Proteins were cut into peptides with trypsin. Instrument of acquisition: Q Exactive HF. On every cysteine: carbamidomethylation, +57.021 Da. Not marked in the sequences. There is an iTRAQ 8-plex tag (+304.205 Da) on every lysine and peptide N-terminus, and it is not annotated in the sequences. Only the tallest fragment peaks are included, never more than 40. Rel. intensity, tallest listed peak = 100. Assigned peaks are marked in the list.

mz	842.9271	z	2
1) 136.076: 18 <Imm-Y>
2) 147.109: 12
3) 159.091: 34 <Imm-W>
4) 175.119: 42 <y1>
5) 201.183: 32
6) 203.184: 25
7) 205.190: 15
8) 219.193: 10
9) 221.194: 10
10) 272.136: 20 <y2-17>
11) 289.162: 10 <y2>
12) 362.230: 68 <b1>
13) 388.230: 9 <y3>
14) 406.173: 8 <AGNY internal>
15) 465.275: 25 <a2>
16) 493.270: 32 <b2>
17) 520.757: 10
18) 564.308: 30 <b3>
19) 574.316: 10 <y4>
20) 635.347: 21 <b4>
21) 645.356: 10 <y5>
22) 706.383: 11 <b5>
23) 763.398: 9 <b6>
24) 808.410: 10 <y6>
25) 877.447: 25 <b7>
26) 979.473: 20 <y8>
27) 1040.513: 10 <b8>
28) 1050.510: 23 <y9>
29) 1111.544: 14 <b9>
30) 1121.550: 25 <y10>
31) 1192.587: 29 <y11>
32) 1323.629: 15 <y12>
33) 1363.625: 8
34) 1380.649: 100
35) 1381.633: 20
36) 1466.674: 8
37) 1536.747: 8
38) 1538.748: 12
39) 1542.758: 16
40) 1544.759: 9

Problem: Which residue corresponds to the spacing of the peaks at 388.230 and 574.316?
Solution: A difference of 186.086 is observed; it matches tryptophan (W), residue mass 186.079.

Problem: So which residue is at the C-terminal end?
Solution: R, arginine.

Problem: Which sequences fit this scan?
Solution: GMAAAGNYAWVNR, confident, 99%